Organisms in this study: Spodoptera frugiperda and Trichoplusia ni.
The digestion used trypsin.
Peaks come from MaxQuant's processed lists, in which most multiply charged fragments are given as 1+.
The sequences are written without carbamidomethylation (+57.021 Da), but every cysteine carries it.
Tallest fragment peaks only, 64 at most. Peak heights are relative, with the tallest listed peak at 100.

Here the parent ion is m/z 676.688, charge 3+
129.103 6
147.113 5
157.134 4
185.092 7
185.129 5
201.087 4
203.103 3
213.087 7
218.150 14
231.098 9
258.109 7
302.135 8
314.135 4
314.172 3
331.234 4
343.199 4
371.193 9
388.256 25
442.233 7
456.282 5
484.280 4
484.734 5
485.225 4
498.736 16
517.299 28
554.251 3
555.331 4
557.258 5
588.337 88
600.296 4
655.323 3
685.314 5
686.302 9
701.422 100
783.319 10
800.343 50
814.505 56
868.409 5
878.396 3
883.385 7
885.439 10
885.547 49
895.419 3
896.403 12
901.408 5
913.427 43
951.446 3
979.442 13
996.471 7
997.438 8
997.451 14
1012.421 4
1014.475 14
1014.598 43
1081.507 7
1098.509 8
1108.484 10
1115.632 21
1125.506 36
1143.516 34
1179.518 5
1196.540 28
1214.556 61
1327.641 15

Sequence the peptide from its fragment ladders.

Converting the precursor at m/z 676.688 (3+) to neutral mass gives 2027.042 Da.

y ions: C-terminus first, starting mass water plus a proton (19.018):
y1 147.113: +128.095 = K
y2 218.150: +71.037 = A
y3 331.234: +113.084 = L/I
y4 388.256: +57.022 = G
y5 517.299: +129.043 = E
y6 588.337: +71.038 = A
y7 701.422: +113.085 = L/I
y8 814.505: +113.083 = L/I
y9 885.547: +71.042 = A
y11 1115.632: +230.085 = a mass that would fit E + T
The gap from the last y ion to the whole peptide (MH+) is 912.42, which corresponds to a gap of unknown composition

We read the b series from the N-terminus, starting from a proton (1.007):
b2 213.087: +212.080 = a mass that would fit D + P
b3 314.135: +101.048 = T
b4 442.233: +128.098 = K
b5 557.258: +115.025 = D
b6 686.302: +129.044 = E
b7 800.343: +114.041 = N
b8 913.427: +113.084 = L/I
b9 1014.475: +101.048 = T
b10 1143.516: +129.041 = E
b11 1214.556: +71.040 = A
b12 1327.641: +113.085 = L/I

These singly charged ions give only part of the sequence: [gap 212.080]TKDENLTEALLAEGLAK. Mass does not tell L from I, so L stands for either.

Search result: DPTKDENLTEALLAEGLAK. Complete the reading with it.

212.080: DP, 212.080 by calculation
Whole peptide: calculated 2027.042 Da, measured 2027.042.

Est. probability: 99%
Matched peaks: 129.103 is y1-H2O; 147.113 is y1; 157.134 is internal-AL-CO; 185.092 is a2; 185.129 is internal-AL; 201.087 is internal-EA; 203.103 is internal-TE-CO; 213.087 is b2; 218.150 is y2; 231.098 is internal-TE; 258.109 is internal-AEG; 302.135 is internal-TEA; 314.135 is b3; 314.172 is internal-EAL; 331.234 is y3; 371.193 is internal-LAEG; 388.256 is y4; 442.233 is b4; 498.736 is b9-H2O 2+; 517.299 is y5; 557.258 is b5; 588.337 is y6; 655.323 is b12-H2O 2+; 685.314 is internal-PTKDEN; 686.302 is b6; 701.422 is y7; 783.319 is b7-NH3; 800.343 is b7; 814.505 is y8; 885.439 is a8; 885.547 is y9; 895.419 is b8-H2O; 896.403 is b8-NH3; 913.427 is b8; 996.471 is b9-H2O; 997.451 is b9-NH3; 1014.475 is b9; 1115.632 is y11; 1125.506 is b10-H2O; 1143.516 is b10; 1196.540 is b11-H2O; 1214.556 is b11; 1327.641 is b12